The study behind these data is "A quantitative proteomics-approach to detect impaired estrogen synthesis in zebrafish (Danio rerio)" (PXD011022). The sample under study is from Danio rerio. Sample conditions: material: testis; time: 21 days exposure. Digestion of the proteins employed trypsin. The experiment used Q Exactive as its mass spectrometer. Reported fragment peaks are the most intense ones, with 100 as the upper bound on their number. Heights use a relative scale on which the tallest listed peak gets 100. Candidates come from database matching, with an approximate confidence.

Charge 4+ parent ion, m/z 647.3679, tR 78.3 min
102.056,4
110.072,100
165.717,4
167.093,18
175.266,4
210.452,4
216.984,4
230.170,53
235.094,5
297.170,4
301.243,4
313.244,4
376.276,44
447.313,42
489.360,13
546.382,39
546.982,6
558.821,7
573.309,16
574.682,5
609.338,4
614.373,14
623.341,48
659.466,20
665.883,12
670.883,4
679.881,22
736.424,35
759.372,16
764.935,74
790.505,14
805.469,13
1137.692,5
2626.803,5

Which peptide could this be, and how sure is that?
{"(tmt)-VEDADK(tmt)ELLGHMMIVAK(tmt)": 0.99}

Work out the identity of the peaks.
H immonium at 110.07; b10^2 at 764.94; intact tag at 230.17; b7^2 at 623.34; y1 at 376.28; y2 at 447.31; y3 at 546.38; b9^2 at 736.42; b8^2 at 679.88; y4 at 659.47; b5 at 759.37; b3 at 573.31; y5 at 790.51; b6^2 at 558.82; b8-H2O^2 at 670.88; a1 at 301.24; E immonium at 102.06

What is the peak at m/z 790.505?
m/z 790.505 is due to y5, that is, the last 5 residues (MIVAK), charge 1+.